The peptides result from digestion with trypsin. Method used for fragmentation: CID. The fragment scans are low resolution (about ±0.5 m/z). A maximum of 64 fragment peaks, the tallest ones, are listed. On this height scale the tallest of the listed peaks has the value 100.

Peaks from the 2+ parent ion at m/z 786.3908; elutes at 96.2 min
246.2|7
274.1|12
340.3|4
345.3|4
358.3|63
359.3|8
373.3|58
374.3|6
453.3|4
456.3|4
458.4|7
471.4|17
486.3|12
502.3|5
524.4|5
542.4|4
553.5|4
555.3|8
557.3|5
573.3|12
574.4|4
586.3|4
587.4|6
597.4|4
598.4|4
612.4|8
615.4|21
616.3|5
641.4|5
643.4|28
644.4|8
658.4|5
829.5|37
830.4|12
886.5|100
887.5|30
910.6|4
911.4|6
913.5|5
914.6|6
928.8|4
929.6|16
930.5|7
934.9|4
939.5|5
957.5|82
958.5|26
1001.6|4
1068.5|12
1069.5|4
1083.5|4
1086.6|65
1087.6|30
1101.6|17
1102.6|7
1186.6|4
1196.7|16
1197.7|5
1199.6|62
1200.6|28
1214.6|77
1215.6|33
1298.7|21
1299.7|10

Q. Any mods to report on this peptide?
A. Yes. To be listed: carbamidomethylation on C1.

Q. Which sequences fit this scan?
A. C(+57.02)LVIEAGGEGDLPGGK (99%)

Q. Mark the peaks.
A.
a2 246.2
b2 274.1
y4-H2O 340.3
a3 345.3
y4 358.3
y4 iso1 359.3
b3 373.3
b3 iso1 374.3
y5-H2O 453.3
a4 458.4
y5 471.4
b4 486.3
y6 586.3
a5 587.4
b5-H2O 597.4
b5 615.4
b5 iso1 616.3
y7 643.4
y7 iso1 644.4
a6 658.4
y9 829.5
y9 iso1 830.4
y10 886.5
y10 iso1 887.5
b9 929.6
b9 iso1 930.5
y11-H2O 939.5
y11 957.5
y11 iso1 958.5
y12-H2O 1068.5
b11-H2O 1083.5
y12 1086.6
y12 iso1 1087.6
b11 1101.6
b11 iso1 1102.6
a12 1186.6
b12-H2O 1196.7
b12-H2O iso1 1197.7
y13 1199.6
y13 iso1 1200.6
b12 1214.6
b12 iso1 1215.6
y14 1298.7
y14 iso1 1299.7

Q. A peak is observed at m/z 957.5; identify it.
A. The identity of the m/z 957.5 peak is y11: the last 11 residues (AGGEGDLPGGK), charge 1+.

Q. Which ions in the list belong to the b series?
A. b2, b3, b4, b5, b9, b11 and b12.

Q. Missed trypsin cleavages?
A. None were missed.